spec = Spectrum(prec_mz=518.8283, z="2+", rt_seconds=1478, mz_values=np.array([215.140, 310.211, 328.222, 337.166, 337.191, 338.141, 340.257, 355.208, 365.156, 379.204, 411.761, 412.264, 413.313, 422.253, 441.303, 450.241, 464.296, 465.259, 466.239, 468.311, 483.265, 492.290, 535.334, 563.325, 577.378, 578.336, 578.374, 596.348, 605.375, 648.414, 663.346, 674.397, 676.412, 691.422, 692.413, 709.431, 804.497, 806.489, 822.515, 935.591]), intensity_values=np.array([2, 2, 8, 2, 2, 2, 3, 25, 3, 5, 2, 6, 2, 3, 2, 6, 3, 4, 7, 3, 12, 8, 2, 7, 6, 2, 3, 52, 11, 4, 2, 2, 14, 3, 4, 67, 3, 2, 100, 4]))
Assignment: TILLLQHAK (confident, 99%)
Modifications: none | Chemical formula: C48H85N13O12 | Monoisotopic mass: 1035.6441 Da | Precursor mass error: -1.9 ppm | Backbone bonds with an ion: 6 of 8 | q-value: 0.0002 | Precursor neutral mass: 1035.642 Da | Stretches of unproven order: H7-K9
What each peak is: 355.208 is y3, 483.265 is y4, 596.348 is y5, 709.431 is y6, 822.515 is y7, 411.761 is y7++, 935.591 is y8, 468.311 is y8++, 215.140 is b2, 328.222 is b3, 441.303 is b4, 466.239 is y4-NH3, 692.413 is y6-NH3, 310.211 is b3-H2O, 413.313 is a4, 340.257 is ILL internal, 379.204 is LQH internal, 450.241 is LQHA internal, 492.290 is LLQH internal

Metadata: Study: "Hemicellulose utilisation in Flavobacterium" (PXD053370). Biological source: Flavobacterium sp. F52. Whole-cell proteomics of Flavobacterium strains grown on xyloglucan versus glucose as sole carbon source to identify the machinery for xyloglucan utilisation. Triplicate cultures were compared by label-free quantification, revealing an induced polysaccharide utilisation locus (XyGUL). Sample details: material: whole cells; medium: minimal A medium with glucose. The proteins had been digested by trypsin. The measurements were made on Orbitrap Fusion.